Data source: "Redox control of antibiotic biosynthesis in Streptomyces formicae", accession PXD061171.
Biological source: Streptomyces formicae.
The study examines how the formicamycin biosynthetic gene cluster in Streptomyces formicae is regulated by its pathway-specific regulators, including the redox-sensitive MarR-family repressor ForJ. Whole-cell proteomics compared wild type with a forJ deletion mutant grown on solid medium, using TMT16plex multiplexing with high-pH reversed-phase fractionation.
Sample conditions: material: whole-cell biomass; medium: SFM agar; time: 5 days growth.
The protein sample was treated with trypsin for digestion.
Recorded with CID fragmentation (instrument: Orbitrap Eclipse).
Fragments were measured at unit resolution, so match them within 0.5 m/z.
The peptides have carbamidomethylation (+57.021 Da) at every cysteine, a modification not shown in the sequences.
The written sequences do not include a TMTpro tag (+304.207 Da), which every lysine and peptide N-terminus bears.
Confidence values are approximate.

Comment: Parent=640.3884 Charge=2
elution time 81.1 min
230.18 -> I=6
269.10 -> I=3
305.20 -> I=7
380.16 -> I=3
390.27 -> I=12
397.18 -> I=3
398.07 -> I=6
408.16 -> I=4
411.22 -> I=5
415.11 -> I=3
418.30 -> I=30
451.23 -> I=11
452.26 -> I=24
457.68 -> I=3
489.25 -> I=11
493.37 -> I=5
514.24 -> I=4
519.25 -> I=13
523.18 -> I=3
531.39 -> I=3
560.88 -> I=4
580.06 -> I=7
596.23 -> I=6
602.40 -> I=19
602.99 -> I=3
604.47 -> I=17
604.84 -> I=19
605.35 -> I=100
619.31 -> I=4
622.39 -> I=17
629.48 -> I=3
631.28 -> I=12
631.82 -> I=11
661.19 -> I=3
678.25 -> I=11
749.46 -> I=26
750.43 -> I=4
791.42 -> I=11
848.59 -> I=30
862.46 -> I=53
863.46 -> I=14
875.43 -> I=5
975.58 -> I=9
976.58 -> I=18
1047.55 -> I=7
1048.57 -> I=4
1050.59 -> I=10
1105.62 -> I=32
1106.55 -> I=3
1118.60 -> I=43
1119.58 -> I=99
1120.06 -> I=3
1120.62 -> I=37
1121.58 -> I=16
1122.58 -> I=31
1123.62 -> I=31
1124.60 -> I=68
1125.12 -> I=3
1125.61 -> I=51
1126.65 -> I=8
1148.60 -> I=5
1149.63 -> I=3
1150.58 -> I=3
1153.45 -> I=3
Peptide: IALFVQER
Confidence: high
Modifications: only the fixed ones
Monoisotopic mass: 1278.7621 Da
Bonds covered: 7 of 7
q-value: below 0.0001
Protein's organism: Streptomyces formicae
Precursor neutral mass: 1278.762 Da
Residues the ladder does not order: none
Fragment annotation:
a1	390.27
y3-NH3	415.11
b1	418.30
b2	489.25
y4-NH3	514.24
y4	531.39
b3	602.40
precursor-H2O^2	631.28
y5	678.25
b4	749.46
b4 iso1	750.43
y6	791.42
b5	848.59
y7	862.46
y7 iso1	863.46
b6	976.58
b7	1105.62
b7 iso1	1106.55